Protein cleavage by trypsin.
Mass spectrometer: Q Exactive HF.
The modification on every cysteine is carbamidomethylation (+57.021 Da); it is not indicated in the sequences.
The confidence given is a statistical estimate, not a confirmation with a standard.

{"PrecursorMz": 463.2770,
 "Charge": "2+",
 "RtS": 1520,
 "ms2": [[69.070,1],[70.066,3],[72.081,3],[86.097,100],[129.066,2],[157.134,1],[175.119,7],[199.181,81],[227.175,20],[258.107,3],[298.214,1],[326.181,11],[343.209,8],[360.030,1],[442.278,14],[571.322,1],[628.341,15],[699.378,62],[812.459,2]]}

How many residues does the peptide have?
Its length is 9 residues.

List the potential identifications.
{"LIAGEVPAR": "99%"}

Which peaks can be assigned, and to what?
86.097 [imm. L/I], 199.181 [a2+], 699.378 [y7+], 227.175 [b2+], 628.341 [y6+], 442.278 [y4+], 326.181 [y3-NH3+], 343.209 [y3+], 175.119 [y1+], 72.081 [imm. V], 70.066 [imm. P], 258.107 [internal-AGE], 812.459 [y8+], 129.066 [internal-AG], 571.322 [y5+], 298.214 [b3+]

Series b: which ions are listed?
b2 and b3.

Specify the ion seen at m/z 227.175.
The peak at m/z 227.175 is the ion b2+, which here means the first 2 residues (LI), charge 1+.

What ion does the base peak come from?
For m/z 86.097, the assignment is imm. L/I: the immonium ion of leucine or isoleucine.